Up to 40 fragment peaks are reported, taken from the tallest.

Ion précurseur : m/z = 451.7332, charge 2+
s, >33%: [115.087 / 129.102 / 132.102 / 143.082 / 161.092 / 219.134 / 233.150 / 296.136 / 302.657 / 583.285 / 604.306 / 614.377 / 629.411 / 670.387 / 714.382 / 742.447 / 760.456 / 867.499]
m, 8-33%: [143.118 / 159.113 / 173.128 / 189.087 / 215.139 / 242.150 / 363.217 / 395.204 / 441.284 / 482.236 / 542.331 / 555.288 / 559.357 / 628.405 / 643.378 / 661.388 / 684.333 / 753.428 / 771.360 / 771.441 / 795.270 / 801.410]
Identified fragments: 132.102 = y_1, 219.134 = y_2, 714.382 = y_7, 801.410 = y_8, 189.087 = b_2, 583.285 = b_6, 684.333 = b_7, 771.360 = b_8, 161.092 = a_2, 555.288 = a_6, 296.136 = int TGH, 395.204 = int TGHV
First choice: TSTGHVTSL
Match probability: 99%
Calculated mass: 901.4505 Da | Share of listed intensity explained: 30% | Bond coverage: 5 of 8 | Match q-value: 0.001 | Protein match: Inactive tyrosine-protein kinase transmembrane receptor ROR1 (ROR1, Q01973) | Protein's organism: Homo sapiens
Further peaks fit a co-eluting peptide: AAVKATQTL [z=2] - 143.082 = b_2, 233.150 = y_2, 242.150 = b_3, 441.284 = b_5, 542.331 = b_6, 661.388 = y_6, 670.387 = b_7, 760.456 = y_7, 771.441 = b_8

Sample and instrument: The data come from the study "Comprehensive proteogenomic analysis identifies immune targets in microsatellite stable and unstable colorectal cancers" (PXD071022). The specimen is from Homo sapiens. Undigested sample; no protease applied. These spectra were measured on Orbitrap Ascend.